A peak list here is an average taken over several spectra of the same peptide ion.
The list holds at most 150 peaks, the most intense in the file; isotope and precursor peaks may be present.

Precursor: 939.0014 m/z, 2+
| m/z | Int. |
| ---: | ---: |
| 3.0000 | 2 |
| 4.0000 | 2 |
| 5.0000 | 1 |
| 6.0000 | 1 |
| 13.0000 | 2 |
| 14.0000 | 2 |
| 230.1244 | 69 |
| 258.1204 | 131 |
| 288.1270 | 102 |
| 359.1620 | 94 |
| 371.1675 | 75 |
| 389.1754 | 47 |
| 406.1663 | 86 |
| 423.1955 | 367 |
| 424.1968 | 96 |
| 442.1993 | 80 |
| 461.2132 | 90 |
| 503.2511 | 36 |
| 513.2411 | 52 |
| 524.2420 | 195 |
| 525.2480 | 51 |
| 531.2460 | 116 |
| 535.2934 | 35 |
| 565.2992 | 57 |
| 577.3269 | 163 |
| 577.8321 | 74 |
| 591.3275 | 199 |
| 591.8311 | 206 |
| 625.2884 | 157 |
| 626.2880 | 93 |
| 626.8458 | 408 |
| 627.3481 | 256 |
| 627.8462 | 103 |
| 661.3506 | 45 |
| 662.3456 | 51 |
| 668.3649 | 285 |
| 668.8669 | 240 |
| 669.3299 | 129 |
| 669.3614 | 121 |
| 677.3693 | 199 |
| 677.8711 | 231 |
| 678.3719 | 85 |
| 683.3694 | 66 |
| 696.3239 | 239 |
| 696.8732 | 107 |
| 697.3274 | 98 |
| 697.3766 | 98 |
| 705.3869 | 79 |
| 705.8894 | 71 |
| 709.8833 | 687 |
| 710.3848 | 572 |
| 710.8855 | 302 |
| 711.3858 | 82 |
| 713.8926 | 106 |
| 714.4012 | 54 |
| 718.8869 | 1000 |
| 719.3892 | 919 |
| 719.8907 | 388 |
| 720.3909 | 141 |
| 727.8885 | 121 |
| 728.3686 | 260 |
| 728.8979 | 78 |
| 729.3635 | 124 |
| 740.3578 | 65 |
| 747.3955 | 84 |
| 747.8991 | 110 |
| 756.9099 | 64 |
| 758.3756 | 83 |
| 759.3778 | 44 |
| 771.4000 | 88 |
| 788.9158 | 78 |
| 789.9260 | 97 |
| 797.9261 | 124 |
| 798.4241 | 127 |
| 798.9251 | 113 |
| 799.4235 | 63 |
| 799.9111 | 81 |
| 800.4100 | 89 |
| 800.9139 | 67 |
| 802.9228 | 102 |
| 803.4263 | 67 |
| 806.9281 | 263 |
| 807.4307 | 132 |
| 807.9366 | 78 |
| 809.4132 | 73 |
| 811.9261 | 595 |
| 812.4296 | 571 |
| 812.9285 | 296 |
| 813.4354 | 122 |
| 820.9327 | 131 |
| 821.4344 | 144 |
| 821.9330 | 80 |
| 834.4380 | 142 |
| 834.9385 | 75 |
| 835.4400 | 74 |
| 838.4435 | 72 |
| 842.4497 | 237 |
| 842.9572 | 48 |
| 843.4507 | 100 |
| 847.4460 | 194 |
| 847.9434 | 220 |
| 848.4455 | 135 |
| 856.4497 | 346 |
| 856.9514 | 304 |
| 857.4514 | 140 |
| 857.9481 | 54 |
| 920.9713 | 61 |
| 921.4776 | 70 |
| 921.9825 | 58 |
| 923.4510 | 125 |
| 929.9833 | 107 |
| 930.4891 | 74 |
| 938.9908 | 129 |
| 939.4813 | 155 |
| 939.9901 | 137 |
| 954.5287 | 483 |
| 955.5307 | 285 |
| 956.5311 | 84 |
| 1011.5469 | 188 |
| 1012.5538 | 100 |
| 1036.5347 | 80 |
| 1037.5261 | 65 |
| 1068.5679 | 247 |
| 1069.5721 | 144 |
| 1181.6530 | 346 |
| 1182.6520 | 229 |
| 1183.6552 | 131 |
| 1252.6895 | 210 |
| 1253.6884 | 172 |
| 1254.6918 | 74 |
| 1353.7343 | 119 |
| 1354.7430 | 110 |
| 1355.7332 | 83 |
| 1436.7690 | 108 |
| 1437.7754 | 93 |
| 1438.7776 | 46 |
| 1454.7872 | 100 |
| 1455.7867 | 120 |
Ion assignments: y3 +WAF = 423.20, y4 +T = 524.24, y5 +T = 625.29, y6 +A = 696.32, y7 +I = 809.41, y9 +GG = 923.45, y10 +L = 1036.53, b6 = 565.30, b7 +Y = 728.37, b9 +LL = 954.53, b10 +G = 1011.55, b11 +G = 1068.57, b12 +I = 1181.65, b12++ = 591.33, b13 +A = 1252.69, b13++ = 626.85, b14 +T = 1353.73, b14++ = 677.37, b15 +T = 1454.79, b15++ = 727.89, b16++ +W = 820.93, b17++ +A = 856.45, b14-H2O++ = 668.36, b15-H2O = 1436.77, b15-H2O++ = 718.89, b16-H2O++ = 811.93, b17-H2O++ = 847.45, precursor-H2O++ = 929.98, precursor++ = 938.99, int WA-CO = 230.12, int WA = 258.12, int TW = 288.13, int TWA = 359.16, int TTW-H2O = 371.17, int TTW = 389.18, y3 13C = 424.20, y4 13C = 525.25, b12++ 13C = 591.83, y5 13C = 626.29, b13++ 13C = 627.35, b13++ 13C2 = 627.85, b14-H2O++ 13C = 668.87, b14-H2O++ 13C2 = 669.36, b14++ 13C = 677.87, b14++ 13C2 = 678.37, y6 13C = 697.33, b15-H2O++ 13C = 719.39, b15-H2O++ 13C2 = 719.89, b15-H2O++ 13C3 = 720.39, b7 13C = 729.36, b16-H2O++ 13C = 812.43, b16-H2O++ 13C2 = 812.93, b16-H2O++ 13C3 = 813.44, b16++ 13C = 821.43, b16++ 13C2 = 821.93, b17-H2O++ 13C = 847.94, b17-H2O++ 13C2 = 848.45, b17++ 13C = 856.95, b17++ 13C2 = 857.45, b17++ 13C3 = 857.95, precursor-H2O++ 13C = 930.49, precursor++ 13C = 939.48, precursor++ 13C2 = 939.99, b9 13C = 955.53, b9 13C2 = 956.53, b10 13C = 1012.55, y10 13C = 1037.53, b11 13C = 1069.57, b12 13C = 1182.65, b12 13C2 = 1183.66, b13 13C = 1253.69, b13 13C2 = 1254.69, b14 13C = 1354.74, b14 13C2 = 1355.73, b15-H2O 13C = 1437.78, b15-H2O 13C2 = 1438.78, b15 13C = 1455.79
Sequence: AVGVTHYLLGGIATTWAF
ID confidence: almost certain, 99%
Modified residues: none | Elemental formula: C90H133N21O23 | Calculated monoisotopic mass: 1875.9883 Da | Bonds covered: 12 of 17 | Protein: Photosystem I P700 chlorophyll a apoprotein A1 (psaA, P04966) | Protein's organism: Zea mays | Order not fixed by the main ion series: A1-H6

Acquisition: Origin (species): Zea mays. Dissociation method: CID.